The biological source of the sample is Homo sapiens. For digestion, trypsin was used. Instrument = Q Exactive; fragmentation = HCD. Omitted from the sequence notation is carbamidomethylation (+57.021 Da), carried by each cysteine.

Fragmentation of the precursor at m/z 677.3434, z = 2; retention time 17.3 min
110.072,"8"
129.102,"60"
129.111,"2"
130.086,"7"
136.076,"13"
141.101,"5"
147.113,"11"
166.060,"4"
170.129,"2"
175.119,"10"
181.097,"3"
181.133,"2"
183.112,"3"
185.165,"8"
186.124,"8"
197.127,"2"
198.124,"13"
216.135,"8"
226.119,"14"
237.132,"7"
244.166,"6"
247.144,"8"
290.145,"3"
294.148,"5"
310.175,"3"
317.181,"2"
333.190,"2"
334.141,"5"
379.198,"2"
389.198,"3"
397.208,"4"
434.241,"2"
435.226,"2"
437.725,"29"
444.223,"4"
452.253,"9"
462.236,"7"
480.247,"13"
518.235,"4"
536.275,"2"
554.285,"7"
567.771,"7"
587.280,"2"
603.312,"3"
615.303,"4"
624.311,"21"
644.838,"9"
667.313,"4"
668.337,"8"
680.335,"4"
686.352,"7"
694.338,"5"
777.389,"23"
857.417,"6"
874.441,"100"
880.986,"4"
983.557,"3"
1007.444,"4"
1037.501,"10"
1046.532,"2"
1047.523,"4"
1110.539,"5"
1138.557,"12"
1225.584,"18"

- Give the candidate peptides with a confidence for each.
  KSTYPPSGPTYR [very strong]

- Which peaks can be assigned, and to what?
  [(874.441, "y8"), (437.725, "y8(2+)"), (777.389, "y7"), (1225.584, "y11"), (136.076, "immonium Y"), (198.124, "b2-18"), (480.247, "b4"), (1138.557, "y10"), (175.119, "y1"), (1037.501, "y9"), (452.253, "a4"), (668.337, "parent-18(2+)"), (216.135, "b2"), (462.236, "b4-18"), (857.417, "y8-17"), (680.335, "y6"), (389.198, "y7(2+)"), (317.181, "b3")]

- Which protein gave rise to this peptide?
  Acid ceramidase (ASAH1, Q13510), residues 33 to 44.

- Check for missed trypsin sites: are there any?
  1 skipped, after K1.